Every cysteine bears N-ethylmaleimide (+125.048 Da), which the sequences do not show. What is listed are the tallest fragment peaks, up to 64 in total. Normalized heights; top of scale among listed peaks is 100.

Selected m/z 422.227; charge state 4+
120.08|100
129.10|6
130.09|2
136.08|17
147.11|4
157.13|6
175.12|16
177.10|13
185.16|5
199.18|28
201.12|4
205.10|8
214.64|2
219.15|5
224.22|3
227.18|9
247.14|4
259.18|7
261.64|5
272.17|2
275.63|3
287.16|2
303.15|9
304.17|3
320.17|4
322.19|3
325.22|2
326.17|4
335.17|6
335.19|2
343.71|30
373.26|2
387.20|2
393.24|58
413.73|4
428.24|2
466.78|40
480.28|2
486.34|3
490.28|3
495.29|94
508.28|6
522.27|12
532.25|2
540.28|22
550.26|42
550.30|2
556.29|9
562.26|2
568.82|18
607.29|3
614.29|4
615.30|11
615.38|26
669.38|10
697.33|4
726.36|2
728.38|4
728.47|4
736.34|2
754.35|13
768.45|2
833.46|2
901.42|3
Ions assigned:
175.12 y1 +R
287.16 y4^2 +QNR
343.71 y5^2 +L
393.24 y6^2 +V
466.78 y7^2 +F
495.29 y8^2 +G
568.82 y9^2 +F
508.28 y12^3 +RTE
320.17 b2 +YR
550.26 b4 +TE
275.63 b4^2
697.33 b5 +F
754.35 b6 +G
901.42 b7 +F
428.24 y3-NH3
556.29 y4-NH3
669.38 y5-NH3
335.19 y5-NH3^2
768.45 y6-NH3
303.15 b2-NH3
532.25 b4-H2O
736.34 b6-H2O
522.27 a4
726.36 a6
177.10 int. FG-CO
205.10 int. FG
219.15 int. FV-CO
247.14 int. FV
304.17 int. GFV
387.20 int. RTE
120.08 immonium F
136.08 immonium Y
Proposed sequence: YRTEFGFVLQNRR
How sure: 99%
Chemical formula: C76H116N24O20 | Monoisotopic mass: 1684.8798 Da | Matched intensity: 73% | Cleavages seen: 9 of 12 | Observed mass: 1684.879 Da | Residues whose order the peaks leave open: T3-E4, Q10-R12

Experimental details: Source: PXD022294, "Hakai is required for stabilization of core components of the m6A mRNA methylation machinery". Source species: Drosophila melanogaster. Recorded for this sample: strain: S2R+; material: cells; genotype: control knockdown (lacZ dsRNA). The digesting enzyme was trypsin. Acquired on Q Exactive Plus with HCD.